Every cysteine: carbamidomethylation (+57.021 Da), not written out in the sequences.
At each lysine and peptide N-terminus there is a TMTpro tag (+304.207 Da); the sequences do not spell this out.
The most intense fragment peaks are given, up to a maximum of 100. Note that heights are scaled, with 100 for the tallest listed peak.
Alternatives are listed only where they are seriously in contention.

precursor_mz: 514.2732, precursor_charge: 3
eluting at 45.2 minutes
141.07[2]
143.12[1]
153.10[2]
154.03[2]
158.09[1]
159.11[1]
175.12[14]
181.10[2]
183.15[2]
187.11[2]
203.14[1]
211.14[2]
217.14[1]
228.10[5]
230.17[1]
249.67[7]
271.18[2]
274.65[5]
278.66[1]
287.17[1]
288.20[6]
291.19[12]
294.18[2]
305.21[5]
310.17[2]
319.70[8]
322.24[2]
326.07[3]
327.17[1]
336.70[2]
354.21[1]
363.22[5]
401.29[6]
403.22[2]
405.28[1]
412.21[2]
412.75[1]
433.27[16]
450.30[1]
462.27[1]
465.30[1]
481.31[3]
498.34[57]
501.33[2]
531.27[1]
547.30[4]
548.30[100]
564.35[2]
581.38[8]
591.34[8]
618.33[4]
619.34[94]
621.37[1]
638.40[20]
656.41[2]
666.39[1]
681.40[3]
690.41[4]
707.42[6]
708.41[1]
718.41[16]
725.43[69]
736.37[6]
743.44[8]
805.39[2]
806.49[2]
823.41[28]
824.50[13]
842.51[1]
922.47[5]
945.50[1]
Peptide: QDAVSGT(+79.97)PLLR (prob. 99%)
Modified residues: phosphorylation on T7 | Monoisotopic mass: 1539.7983 Da | Matched intensity: 87% | Bond coverage: 9 of 10 | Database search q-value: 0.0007 | Source protein: Piezo-type mechanosensitive ion channel component 1 (PIEZO1, Q92508) | Protein positions: 728-738 | Species: Homo sapiens | Order not shown by the fragments: G6-T7
Assigned peaks:
158.09 → y1-NH3
159.11 → int(VS-CO)
175.12 → y1
183.15 → int(PL-CO)
187.11 → int(VS)
211.14 → int(PL)
249.67 → y4++
271.18 → y2-NH3
288.20 → y2
291.19 → y5-H3PO4++
305.21 → tag ion
319.70 → y6-H3PO4++
326.07 → int(SGT(+79.97))
363.22 → y7-H3PO4++
401.29 → y3
405.28 → a1
412.21 → y7++
412.75 → y8-H3PO4++
433.27 → b1
481.31 → y4-NH3
498.34 → y4
531.27 → b2-NH3
548.30 → b2
581.38 → y5-H3PO4
591.34 → a3
619.34 → b3
638.40 → y6-H3PO4
690.41 → a4
718.41 → b4
725.43 → y7-H3PO4
736.37 → y6
823.41 → y7
824.50 → y8-H3PO4
922.47 → y8
945.50 → b7-H3PO4

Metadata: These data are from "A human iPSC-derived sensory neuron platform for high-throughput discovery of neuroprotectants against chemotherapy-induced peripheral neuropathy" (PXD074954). Derived from Homo sapiens. Sample details: run type: fraction series; extract: Fe-NTA phosphopeptide enrichment; fraction: 11. Peptides were generated by digestion with trypsin. MS/MS on Orbitrap Ascend, fragmentation by HCD.